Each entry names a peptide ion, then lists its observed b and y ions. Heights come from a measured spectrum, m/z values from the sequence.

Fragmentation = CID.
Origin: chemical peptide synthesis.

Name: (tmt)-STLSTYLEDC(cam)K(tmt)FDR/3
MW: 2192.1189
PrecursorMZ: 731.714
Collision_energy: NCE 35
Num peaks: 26
317.202 30 b(1)
397.740 10 y(4)++
418.250 40 b(2)
437.214 10 y(3)
477.755 679 y(5)++
531.334 50 b(3)
535.269 180 y(6)++
599.790 20 y(7)++
618.366 80 b(4)
656.332 40 y(8)++
719.414 140 b(5)
788.387 30 y(10)++
831.903 90 y(11)++
878.963 70 b(11)++
882.477 110 b(6)
888.445 70 y(12)++
938.969 60 y(13)++
952.497 70 b(12)++
954.503 50 y(5)
995.561 70 b(7)
1010.011 999 b(13)++
1069.530 40 y(6)
1124.604 100 b(8)
1198.572 40 y(7)
1239.631 320 b(9)
1311.656 20 y(8)

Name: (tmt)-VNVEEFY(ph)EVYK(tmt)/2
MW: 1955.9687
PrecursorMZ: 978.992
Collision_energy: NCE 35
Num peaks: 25
329.239 210 b(1)
376.276 539 y(1)
443.282 290 b(2)
505.743 30 y(5)++
539.339 380 y(2)
542.350 230 b(3)
638.407 240 y(3)
643.799 70 y(7)++
671.393 430 b(4)
708.320 40 y(8)++
757.854 20 y(9)++
767.450 140 y(4)
800.435 380 b(5)
814.876 60 y(10)++
947.504 999 b(6)
1010.480 160 y(5)
1157.548 270 y(6)
1190.533 140 b(7)
1286.591 20 y(7)
1319.576 200 b(8)
1415.633 80 y(8)
1418.644 190 b(9)
1514.702 80 y(9)
1581.708 180 b(10)
1628.745 150 y(10)

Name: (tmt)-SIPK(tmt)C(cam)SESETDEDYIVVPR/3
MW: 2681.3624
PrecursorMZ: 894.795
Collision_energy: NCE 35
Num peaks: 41
272.172 30 y(2)
317.202 50 b(1)
371.240 50 y(3)
430.286 150 b(2)
431.245 20 y(7)++
442.802 40 b(4)++
470.309 40 y(4)
522.817 20 b(5)++
566.333 50 b(6)++
583.393 50 y(5)
630.855 240 b(7)++
674.371 90 b(8)++
738.892 200 b(9)++
746.456 539 y(6)
776.362 10 y(13)++
789.416 80 b(10)++
819.878 30 y(14)++
846.929 639 b(11)++
861.483 160 y(7)
884.597 20 b(4)
911.451 50 b(12)++
968.964 999 b(13)++
990.525 270 y(8)
1050.496 330 b(14)++
1078.523 10 y(16)++
1105.552 80 y(9)
1107.038 230 b(15)++
1127.049 539 y(17)++
1131.660 10 b(6)
1156.572 300 b(16)++
1183.591 120 y(18)++
1206.106 80 b(17)++
1206.600 230 y(10)
1254.633 120 b(18)++
1260.702 20 b(7)
1335.643 20 y(11)
1347.734 10 b(8)
1422.675 110 y(12)
1551.717 20 y(13)
1638.749 20 y(14)
1798.780 10 y(15)

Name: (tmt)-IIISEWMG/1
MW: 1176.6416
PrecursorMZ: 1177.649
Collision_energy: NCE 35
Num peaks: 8
343.254 60 b(1)
456.338 230 b(2)
569.422 270 b(3)
656.454 440 b(4)
785.497 789 b(5)
835.402 20 y(7)
971.576 999 b(6)
1102.617 839 b(7)

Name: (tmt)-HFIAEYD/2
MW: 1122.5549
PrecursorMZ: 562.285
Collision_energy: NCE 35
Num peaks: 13
297.108 320 y(2)
349.713 110 b(4)++
367.229 30 b(1)
414.234 879 b(5)++
426.151 40 y(3)
495.766 999 b(6)++
497.188 80 y(4)
514.298 50 b(2)
610.272 10 y(5)
627.382 230 b(3)
698.419 160 b(4)
757.340 10 y(6)
827.461 589 b(5)

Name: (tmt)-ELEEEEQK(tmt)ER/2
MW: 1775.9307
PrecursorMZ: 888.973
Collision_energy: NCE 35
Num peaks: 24
304.162 10 y(2)
359.213 130 b(1)
459.764 20 y(5)++
472.297 90 b(2)
524.285 20 y(6)++
588.807 80 y(7)++
601.339 220 b(3)
653.328 10 y(8)++
661.419 50 y(3)
709.870 260 y(9)++
730.382 190 b(4)
737.396 90 b(8)++
789.478 220 y(4)
801.917 240 b(9)++
859.425 999 b(5)
918.521 170 y(5)
988.467 210 b(6)
1047.563 180 y(6)
1116.526 60 b(7)
1176.606 180 y(7)
1305.648 90 y(8)
1418.732 130 y(9)
1473.784 30 b(8)
1602.826 160 b(9)

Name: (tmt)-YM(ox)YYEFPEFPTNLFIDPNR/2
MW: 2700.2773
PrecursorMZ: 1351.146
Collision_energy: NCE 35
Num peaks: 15
386.215 278 y(3)
393.234 55 b(1)
761.394 111 y(6)
866.396 111 b(4)
988.521 55 y(8)
995.438 389 b(5)
1142.507 500 b(6)
1186.621 389 y(10)
1333.690 166 y(11)
1368.602 166 b(8)
1515.670 166 b(9)
1559.785 999 y(13)
1706.854 222 y(14)
1835.896 111 y(15)
1998.960 55 y(16)

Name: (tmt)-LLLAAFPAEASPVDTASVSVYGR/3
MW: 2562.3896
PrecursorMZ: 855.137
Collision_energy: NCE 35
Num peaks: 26
343.254 278 b(1)
395.204 278 y(3)
456.338 389 b(2)
494.272 166 y(4)
569.422 111 b(3)
581.304 999 y(5)
625.822 389 y(12)++
640.460 166 b(4)
669.338 166 y(13)++
680.373 222 y(6)
704.857 55 y(14)++
711.497 611 b(5)
767.405 500 y(7)
769.378 55 y(15)++
838.442 222 y(8)
858.565 666 b(6)
939.489 111 y(9)
1026.655 166 b(8)
1054.516 222 y(10)
1153.585 55 y(11)
1155.698 111 b(9)
1226.735 166 b(10)
1250.638 444 y(12)
1313.767 278 b(11)
1337.670 166 y(13)
1408.707 55 y(14)

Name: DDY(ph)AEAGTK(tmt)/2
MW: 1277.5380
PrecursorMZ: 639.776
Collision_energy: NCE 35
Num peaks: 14
376.276 559 y(1)
474.091 240 b(3)
477.323 310 y(2)
524.749 70 y(7)++
534.345 999 y(3)
545.128 270 b(4)
582.263 70 y(8)++
605.382 769 y(4)
674.171 500 b(5)
734.425 290 y(5)
745.208 589 b(6)
802.229 170 b(7)
805.462 150 y(6)
903.277 300 b(8)

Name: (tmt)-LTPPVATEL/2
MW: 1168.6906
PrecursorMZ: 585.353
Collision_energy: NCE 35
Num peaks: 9
261.145 182 y(2)
362.192 363 y(3)
433.229 454 y(4)
444.302 363 b(2)
541.355 182 b(3)
726.403 363 y(7)
737.476 726 b(5)
808.513 999 b(6)
909.561 726 b(7)

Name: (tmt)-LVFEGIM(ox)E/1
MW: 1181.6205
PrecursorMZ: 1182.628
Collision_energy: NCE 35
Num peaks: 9
343.254 50 b(1)
442.323 190 b(2)
589.391 190 b(3)
718.434 480 b(4)
741.312 40 y(6)
775.455 370 b(5)
840.381 40 y(7)
888.539 999 b(6)
1035.575 320 b(7)